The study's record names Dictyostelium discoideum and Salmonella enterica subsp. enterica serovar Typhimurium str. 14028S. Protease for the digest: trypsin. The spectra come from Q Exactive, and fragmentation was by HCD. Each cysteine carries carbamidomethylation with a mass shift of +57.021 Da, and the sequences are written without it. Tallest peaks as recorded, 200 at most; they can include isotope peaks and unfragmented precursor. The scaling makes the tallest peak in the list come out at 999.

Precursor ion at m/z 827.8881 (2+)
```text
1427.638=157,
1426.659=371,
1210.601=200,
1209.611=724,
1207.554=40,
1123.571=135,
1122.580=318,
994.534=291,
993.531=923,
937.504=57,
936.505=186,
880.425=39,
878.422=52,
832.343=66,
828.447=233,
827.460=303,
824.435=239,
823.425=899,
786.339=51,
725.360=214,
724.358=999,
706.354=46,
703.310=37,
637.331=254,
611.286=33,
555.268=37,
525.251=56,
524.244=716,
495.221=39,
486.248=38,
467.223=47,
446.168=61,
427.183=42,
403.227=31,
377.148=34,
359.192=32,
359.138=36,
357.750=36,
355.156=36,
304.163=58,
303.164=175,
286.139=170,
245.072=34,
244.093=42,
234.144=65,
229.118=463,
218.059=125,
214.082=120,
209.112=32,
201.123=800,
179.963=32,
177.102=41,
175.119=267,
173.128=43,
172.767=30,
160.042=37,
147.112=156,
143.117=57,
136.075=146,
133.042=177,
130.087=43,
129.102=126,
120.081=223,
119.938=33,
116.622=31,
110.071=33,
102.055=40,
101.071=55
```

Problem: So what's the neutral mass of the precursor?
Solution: By the relation M = (m/z − 1.00728) × 2, M is 1653.762 Da.

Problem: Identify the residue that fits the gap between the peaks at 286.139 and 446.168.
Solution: The observed gap, 160.029, agrees with the residue mass of cysteine (C) with carbamidomethylation, 160.031.

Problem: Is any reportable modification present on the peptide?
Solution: Modifications to report: none.

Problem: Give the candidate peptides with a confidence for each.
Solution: DIGCSEGLVSIGYER
Assignment confidence: secure

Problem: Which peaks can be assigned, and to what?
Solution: 175.119 -> y1, 304.163 -> y2, 467.223 -> y3, 524.244 -> y4, 637.331 -> y5, 724.358 -> y6, 823.425 -> y7, 936.505 -> y8, 993.531 -> y9, 1122.580 -> y10, 1209.611 -> y11, 1426.659 -> y13, 229.118 -> b2, 286.139 -> b3, 446.168 -> b4, 832.343 -> b8, 706.354 -> y6-H2O, 201.123 -> a2, 218.059 -> int GC, 102.055 -> imm E, 133.042 -> imm C(cam), 136.075 -> imm Y, 525.251 -> y4 isotope, 725.360 -> y6 isotope, 824.435 -> y7 isotope, 937.504 -> y8 isotope, 994.534 -> y9 isotope

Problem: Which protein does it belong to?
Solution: Acyl-CoA dehydrogenase family member 11 (DDB_G0270352, Q55BV1, Dictyostelium discoideum), residues 106 to 120; it is shared, with other genes numbering 1.

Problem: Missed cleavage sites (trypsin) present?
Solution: None were missed.

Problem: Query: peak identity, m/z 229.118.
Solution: m/z 229.118: b2, the first 2 residues (DI), charge 1+.

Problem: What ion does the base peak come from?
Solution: The peak at m/z 724.358 is y6: the last 6 residues (SIGYER), charge 1+.